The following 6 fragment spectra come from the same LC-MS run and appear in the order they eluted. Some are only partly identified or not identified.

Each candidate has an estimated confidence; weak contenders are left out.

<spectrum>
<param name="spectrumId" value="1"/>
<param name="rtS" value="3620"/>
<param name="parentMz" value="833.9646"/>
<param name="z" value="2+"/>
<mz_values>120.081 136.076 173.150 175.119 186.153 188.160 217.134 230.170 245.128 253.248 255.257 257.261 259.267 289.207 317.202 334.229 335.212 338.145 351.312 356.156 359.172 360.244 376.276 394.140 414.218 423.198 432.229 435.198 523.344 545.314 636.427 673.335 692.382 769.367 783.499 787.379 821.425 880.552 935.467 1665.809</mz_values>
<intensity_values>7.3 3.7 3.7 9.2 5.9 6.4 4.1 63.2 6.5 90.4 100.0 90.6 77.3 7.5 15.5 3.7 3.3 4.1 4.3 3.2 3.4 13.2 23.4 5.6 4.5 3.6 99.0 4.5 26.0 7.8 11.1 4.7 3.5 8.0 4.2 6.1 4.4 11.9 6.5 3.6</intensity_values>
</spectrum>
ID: [+229.1629]-SDP[+15.9949]QNPFIFK[+229.1629]
Assignment confidence: 75%
Interpreted peaks: 120.081: immonium F, 230.170: intact tag, 289.207: a1, 317.202: b1, 356.156: int(P[+15.9949]QN), 359.172: int(NPF), 376.276: y1, 414.218: b2-H2O, 432.229: b2, 523.344: y2, 636.427: y3, 673.335: b4, 769.367: b5-H2O, 783.499: y4, 787.379: b5, 880.552: y5

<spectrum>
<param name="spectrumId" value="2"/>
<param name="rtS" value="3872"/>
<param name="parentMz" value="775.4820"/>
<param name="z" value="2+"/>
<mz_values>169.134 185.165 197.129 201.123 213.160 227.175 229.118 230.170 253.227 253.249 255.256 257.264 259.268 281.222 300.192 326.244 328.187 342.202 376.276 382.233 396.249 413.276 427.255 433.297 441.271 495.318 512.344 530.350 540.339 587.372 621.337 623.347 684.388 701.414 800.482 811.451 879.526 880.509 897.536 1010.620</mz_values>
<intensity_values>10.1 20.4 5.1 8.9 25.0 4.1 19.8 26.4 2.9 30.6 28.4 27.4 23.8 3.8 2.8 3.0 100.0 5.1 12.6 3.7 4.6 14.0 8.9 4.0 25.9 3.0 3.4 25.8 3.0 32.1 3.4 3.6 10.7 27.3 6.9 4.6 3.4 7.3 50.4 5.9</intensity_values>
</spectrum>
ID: LVDLVIPVNGPGK[+229.1629]
Assignment confidence: 99%
Interpreted peaks: 169.134: int(PV-CO), 185.165: a2, 197.129: int(PV), 201.123: int(DL-CO), 213.160: b2, 229.118: int(DL), 230.170: intact tag, 300.192: a3, 326.244: int(LVI), 328.187: b3, 376.276: y1, 413.276: a4, 427.255: int(VDLV), 433.297: y2, 441.271: b4, 512.344: a5, 530.350: y3, 540.339: b5, 587.372: y4, 684.388: y5-NH3, 701.414: y5, 800.482: y6, 880.509: y7-NH3, 897.536: y7, 1010.620: y8

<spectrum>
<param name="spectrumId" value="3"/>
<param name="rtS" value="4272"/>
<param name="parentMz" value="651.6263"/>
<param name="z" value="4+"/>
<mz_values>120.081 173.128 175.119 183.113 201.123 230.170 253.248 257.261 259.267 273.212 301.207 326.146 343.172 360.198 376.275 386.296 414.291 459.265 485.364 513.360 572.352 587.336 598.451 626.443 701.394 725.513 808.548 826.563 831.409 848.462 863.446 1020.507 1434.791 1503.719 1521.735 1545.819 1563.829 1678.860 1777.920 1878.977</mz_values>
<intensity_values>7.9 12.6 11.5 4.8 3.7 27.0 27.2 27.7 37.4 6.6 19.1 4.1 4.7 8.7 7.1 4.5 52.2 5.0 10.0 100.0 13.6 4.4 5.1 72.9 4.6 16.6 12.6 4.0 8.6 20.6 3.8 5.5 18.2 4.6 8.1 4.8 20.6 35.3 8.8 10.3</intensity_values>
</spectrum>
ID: [+229.1629]-AIVIVTVN[+0.9840]EGK[+229.1629]GDFELVGQR
Assignment confidence: 95%
Interpreted peaks: 120.081: immonium F, 173.128: int(VT-CO), 175.119: y1, 183.113: int(VT-H2O), 201.123: int(VT), 230.170: intact tag, 273.212: a1, 301.207: b1, 343.172: y3-NH3, 360.198: y3, 386.296: a2, 414.291: b2, 459.265: y4, 485.364: a3, 513.360: b3, 572.352: y5, 587.336: int(GK[+229.1629]GD), 598.451: a4, 626.443: b4, 701.394: y6, 725.513: b5, 808.548: b6-H2O, 826.563: b6, 848.462: y7, 1020.507: y9, 1434.791: y11, 1545.819: y12-H2O, 1563.829: y12, 1678.860: y13, 1777.920: y14, 1878.977: y15

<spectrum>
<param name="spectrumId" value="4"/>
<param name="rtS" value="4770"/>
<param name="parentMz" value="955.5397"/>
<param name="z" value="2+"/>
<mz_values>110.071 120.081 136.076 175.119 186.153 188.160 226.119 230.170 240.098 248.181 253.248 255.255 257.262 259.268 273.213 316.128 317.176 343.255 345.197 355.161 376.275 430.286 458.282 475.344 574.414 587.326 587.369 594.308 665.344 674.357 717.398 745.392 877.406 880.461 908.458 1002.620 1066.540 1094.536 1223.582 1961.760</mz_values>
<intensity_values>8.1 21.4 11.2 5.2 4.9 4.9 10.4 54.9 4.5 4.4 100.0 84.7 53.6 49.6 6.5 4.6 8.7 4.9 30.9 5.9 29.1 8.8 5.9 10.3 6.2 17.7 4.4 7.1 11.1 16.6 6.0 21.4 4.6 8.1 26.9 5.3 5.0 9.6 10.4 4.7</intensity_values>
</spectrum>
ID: [+229.1629]-DIESAYWQ[+0.9840]LVVK[+229.1629]
Assignment confidence: 90%
Interpreted peaks: 136.076: immonium Y, 230.170: intact tag, 345.197: b1, 376.275: y1, 430.286: a2, 458.282: b2, 475.344: y2, 574.414: y3, 587.326: b3, 674.357: b4, 717.398: a5, 745.392: b5, 880.461: a6, 908.458: b6, 1002.620: y6, 1066.540: a7, 1094.536: b7, 1223.582: b8

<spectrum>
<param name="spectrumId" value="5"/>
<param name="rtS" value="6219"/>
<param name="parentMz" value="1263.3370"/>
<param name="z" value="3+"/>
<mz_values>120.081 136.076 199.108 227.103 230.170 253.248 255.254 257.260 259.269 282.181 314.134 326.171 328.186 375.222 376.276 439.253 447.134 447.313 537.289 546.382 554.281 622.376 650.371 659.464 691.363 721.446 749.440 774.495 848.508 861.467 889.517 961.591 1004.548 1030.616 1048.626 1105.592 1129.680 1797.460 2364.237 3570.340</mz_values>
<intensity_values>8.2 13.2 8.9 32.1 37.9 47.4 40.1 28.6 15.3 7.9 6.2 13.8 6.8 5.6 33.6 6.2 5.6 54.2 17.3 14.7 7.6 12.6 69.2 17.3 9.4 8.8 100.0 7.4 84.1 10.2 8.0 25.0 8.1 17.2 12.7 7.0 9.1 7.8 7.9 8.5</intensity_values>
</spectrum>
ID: [+229.1629]-SYGLVVLSVYDNGSVFSPEVLDLTDDDLVAK[+229.1629]
Assignment confidence: 90%
Interpreted peaks: 120.081: immonium F, 136.076: immonium Y, 199.108: int(PE-CO), 227.103: int(PE), 230.170: intact tag, 314.134: int(SPE), 326.171: int(PEV), 328.186: int(VLD), 376.276: y1, 439.253: int(PEVL), 447.134: int(TDDD), 447.313: y2, 537.289: b3, 546.382: y3, 554.281: int(PEVLD), 622.376: a4, 650.371: b4, 659.464: y4, 721.446: a5, 749.440: b5, 774.495: y5, 848.508: b6, 889.517: y6, 961.591: b7, 1004.548: y7, 1030.616: b8-H2O, 1048.626: b8, 1105.592: y8, 1129.680: b9-H2O

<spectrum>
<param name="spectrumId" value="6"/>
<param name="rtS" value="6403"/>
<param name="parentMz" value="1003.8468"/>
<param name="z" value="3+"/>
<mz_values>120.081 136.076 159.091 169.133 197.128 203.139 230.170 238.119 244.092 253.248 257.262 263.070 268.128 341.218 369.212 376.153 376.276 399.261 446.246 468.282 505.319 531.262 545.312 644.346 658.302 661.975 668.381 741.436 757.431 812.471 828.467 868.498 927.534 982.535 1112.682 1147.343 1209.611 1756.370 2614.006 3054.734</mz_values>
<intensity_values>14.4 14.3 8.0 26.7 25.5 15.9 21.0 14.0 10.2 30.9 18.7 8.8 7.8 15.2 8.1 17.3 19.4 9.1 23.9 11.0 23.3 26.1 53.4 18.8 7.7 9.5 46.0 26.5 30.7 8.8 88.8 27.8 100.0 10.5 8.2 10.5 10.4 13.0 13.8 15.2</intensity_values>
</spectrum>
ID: [+229.1629]-EGDIIAVPTGIVFWM[+15.9949]YNDQDTPVIA
Assignment confidence: 60%
Also possible: [+229.1629]-EGDIIAVPTGIVFW[+15.9949]MYNDQDTPVIA (prob. 15%); [+229.1629]-EGDIIAVP[+15.9949]TGIVFWMYNDQDTPVIA (prob. 15%)
Too few site-determining ions to place the modification firmly.
Interpreted peaks under the best match: 120.081: immonium F, 136.076: immonium Y, 159.091: immonium W, 203.139: y2, 230.170: intact tag, 369.212: int(AVPT), 399.261: y4, 468.282: int(PTGIV), 531.262: b3, 644.346: b4, 757.431: b5, 828.467: b6, 927.534: b7

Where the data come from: Source species: Lathyrus oleraceus subsp. oleraceus. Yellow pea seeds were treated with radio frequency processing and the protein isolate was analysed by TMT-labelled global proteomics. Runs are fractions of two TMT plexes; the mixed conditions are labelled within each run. Experimental condition: material: seed protein isolate. The proteins had been digested by trypsin. Instrument | Q Exactive.